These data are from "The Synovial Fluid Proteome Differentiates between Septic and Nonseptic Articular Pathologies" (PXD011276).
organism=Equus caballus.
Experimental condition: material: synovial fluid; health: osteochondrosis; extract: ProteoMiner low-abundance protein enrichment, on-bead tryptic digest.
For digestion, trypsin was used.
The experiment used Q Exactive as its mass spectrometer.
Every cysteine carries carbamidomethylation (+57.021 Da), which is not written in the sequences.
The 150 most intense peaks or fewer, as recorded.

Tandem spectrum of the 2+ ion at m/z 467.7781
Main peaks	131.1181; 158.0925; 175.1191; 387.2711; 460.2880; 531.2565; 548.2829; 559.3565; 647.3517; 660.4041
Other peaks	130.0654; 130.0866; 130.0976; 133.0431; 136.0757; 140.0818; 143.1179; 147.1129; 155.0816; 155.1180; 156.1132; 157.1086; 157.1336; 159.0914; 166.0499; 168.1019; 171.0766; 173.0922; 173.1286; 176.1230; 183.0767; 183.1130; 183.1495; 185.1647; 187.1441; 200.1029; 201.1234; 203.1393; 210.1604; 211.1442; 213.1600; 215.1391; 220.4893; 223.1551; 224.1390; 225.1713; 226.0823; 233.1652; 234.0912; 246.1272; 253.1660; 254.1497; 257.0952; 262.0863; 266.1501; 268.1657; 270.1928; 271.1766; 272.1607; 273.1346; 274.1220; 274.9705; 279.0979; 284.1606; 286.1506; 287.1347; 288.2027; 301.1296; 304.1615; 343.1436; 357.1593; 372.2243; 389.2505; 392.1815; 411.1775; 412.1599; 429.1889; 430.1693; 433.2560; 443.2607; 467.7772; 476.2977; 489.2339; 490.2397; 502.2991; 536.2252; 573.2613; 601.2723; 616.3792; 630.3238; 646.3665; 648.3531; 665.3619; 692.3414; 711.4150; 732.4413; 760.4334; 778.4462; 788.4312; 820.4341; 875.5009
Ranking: {"RLYDVIR": "99%"}
Precursor mass error: +2.2 ppm
From protein: Complement factor D (A0A3Q2LBP6)
Measured neutral mass: 933.542 Da
Stretches of unproven order: none
Fragment matches: 136.0757 Imm-Y | 157.1086 y1-H2O | 158.0925 y1-NH3 | 175.1191 y1 | 176.1230 y1 M+1 | 185.1647 int VI-CO | 213.1600 int VI | 253.1660 b2-NH3 | 270.1928 b2 | 271.1766 y2-NH3 | 279.0979 int YD | 288.2027 y2 | 387.2711 y3 | 392.1815 int LYD | 433.2560 b3 | 467.7772 precursor^2+ | 502.2991 y4 | 531.2565 b4-NH3 | 548.2829 b4 | 630.3238 b5-NH3 | 647.3517 b5 | 648.3531 b5 M+1 | 665.3619 y5 | 732.4413 a6 | 760.4334 b6 | 778.4462 y6
Likely interfering peptide: LCTVATLR (2+, m/z 467.26): 274.1220 b2 | 389.2505 y3 | 460.2880 y4 | 559.3565 y5 | 660.4041 y6 | 820.4341 y7